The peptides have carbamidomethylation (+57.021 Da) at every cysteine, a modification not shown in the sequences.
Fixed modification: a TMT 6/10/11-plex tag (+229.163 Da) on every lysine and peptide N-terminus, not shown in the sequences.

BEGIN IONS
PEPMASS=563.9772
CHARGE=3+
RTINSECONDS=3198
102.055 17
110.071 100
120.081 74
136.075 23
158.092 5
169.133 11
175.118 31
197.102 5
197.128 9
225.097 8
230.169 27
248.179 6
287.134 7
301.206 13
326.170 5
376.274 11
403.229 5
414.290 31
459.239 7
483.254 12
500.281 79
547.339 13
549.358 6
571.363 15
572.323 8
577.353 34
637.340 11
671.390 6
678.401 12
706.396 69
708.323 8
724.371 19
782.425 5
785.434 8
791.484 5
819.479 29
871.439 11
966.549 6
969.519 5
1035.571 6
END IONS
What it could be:
1. ALYELFSHPVER - 0.99
Precursor error: +0.5 ppm; Share of listed intensity explained: 88%; Cleavages seen: 10 of 11; Observed mass: 1688.910 Da; Order not shown by the fragments: V10-E11
Peak assignments: y1 = 175.118 | y3 = 403.229 | y4 = 500.281 | y5 = 637.340 | y6 = 724.371 | y7 = 871.439 | b1 = 301.206 | b2 = 414.290 | b3 = 577.353 | b4 = 706.396 | b5 = 819.479 | b6 = 966.549 | y1-NH3 = 158.092 | y2-NH3 = 287.134 | y4-NH3 = 483.254 | b7-H2O = 1035.571 | a3 = 549.358 | a4 = 678.401 | a5 = 791.484 | internal PV-CO = 169.133 | internal SH-CO = 197.102 | internal PV = 197.128 | internal SH = 225.097 | internal PVE = 326.170 | imm(E) = 102.055 | imm(H) = 110.071 | imm(F) = 120.081 | imm(Y) = 136.075 | cleaved tag = 230.169

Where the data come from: Sample organism: Homo sapiens. Sample conditions: strain: A549; material: cells; time: 3 days after transfection; medium: DMEM with 10% fetal calf serum; mixed conditions: siControl and siKMT9alpha knock-down, 4 replicates each. Proteins were cut into peptides with trypsin. Instrument and fragmentation method: Q Exactive, HCD.